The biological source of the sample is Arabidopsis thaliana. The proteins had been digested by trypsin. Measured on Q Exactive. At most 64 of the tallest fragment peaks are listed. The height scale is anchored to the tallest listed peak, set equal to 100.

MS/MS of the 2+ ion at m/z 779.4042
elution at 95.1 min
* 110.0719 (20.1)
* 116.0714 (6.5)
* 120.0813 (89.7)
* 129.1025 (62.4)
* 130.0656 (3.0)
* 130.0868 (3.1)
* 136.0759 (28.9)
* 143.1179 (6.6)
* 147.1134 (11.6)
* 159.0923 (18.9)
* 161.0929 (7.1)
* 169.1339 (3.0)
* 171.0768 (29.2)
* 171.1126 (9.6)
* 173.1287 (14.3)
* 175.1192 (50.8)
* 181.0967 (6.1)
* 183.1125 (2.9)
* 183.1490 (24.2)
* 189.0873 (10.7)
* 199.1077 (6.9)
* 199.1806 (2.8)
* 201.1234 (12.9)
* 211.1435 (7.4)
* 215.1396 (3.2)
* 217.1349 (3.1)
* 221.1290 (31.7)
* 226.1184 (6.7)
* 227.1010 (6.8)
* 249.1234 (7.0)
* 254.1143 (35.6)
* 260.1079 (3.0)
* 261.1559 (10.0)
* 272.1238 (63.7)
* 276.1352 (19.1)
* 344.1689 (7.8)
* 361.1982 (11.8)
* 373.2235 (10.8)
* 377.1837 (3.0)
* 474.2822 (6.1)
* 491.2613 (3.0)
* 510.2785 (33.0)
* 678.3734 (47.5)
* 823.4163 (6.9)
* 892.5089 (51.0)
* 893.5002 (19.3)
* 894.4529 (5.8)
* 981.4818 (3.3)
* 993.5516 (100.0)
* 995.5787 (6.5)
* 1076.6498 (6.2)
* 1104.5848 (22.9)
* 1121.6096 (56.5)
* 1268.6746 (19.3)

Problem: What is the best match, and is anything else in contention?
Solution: STTFQTLTGFLWR, 0.99

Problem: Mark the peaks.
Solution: {"175.1192": "y1", "361.1982": "y2", "474.2822": "y3", "678.3734": "y5", "892.5089": "y7", "993.5516": "y8", "1121.6096": "y9", "1268.6746": "y10", "189.0873": "b2", "344.1689": "y2-NH3", "1104.5848": "y9-NH3", "171.0768": "b2-H2O", "272.1238": "b3-H2O", "161.0929": "a2", "215.1396": "internal TL", "221.1290": "internal TF-CO", "249.1234": "internal TF", "276.1352": "internal FQ", "377.1837": "internal TFQ", "120.0813": "immonium F", "159.0923": "immonium W"}

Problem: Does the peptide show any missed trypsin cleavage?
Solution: No.

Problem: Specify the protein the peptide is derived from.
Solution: Fatty alcohol:caffeoyl-CoA acyltransferase (FACT, Q9FFQ7), residues 253 to 265; the same sequence is also encoded elsewhere (other genes: 1).